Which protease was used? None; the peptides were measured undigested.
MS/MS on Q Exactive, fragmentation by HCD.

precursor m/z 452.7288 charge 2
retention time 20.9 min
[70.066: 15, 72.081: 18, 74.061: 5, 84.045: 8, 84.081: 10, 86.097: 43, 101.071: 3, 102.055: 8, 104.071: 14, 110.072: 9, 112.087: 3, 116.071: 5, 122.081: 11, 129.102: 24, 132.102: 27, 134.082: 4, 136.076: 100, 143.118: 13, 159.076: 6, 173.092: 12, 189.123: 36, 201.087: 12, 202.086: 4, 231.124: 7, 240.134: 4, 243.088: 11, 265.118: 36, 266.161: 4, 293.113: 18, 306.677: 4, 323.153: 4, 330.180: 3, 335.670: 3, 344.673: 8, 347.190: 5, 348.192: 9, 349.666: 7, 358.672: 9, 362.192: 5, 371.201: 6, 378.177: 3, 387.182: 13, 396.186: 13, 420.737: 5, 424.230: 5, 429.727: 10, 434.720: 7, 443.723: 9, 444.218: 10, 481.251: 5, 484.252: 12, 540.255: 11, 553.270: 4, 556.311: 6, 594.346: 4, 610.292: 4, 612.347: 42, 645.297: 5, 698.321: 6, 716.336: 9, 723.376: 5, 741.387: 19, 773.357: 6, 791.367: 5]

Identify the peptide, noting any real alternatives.
YEKHSAGL
Estimated confidence: very strong

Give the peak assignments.
132.102 [y1 +L]; 189.123 [y2 +G]; 347.190 [y4 +SA]; 484.252 [y5 +H]; 612.347 [y6 +K]; 306.677 [y6(2+)]; 741.387 [y7 +E]; 371.201 [y7(2+)]; 293.113 [b2 +YE]; 645.297 [b5 +KHS]; 323.153 [b5(2+)]; 716.336 [b6 +A]; 358.672 [b6(2+)]; 773.357 [b7 +G]; 387.182 [b7(2+)]; 723.376 [y7-18]; 362.192 [y7-18(2+)]; 540.255 [b4-18]; 698.321 [b6-18]; 349.666 [b6-18(2+)]; 378.177 [b7-18(2+)]; 265.118 [a2]; 443.723 [precursor-18(2+)]; 444.218 [precursor-17(2+)]; 159.076 [int SA]; 266.161 [int KH]; 424.230 [int KHSA]; 84.045 [E-18 immonium]; 84.081 [K-17 immonium]; 86.097 [L/I immonium]; 102.055 [E immonium]; 110.072 [H immonium]; 136.076 [Y immonium]

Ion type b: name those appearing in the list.
b2, b5, b6 and b7.

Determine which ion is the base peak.
Identity of m/z 136.076: Y immonium - the immonium ion of tyrosine.

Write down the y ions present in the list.
y1, y2, y4, y5, y6 and y7.

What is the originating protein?
Polyamine-transporting ATPase 13A3 (ATP13A3, Q9H7F0), residues 172 to 179.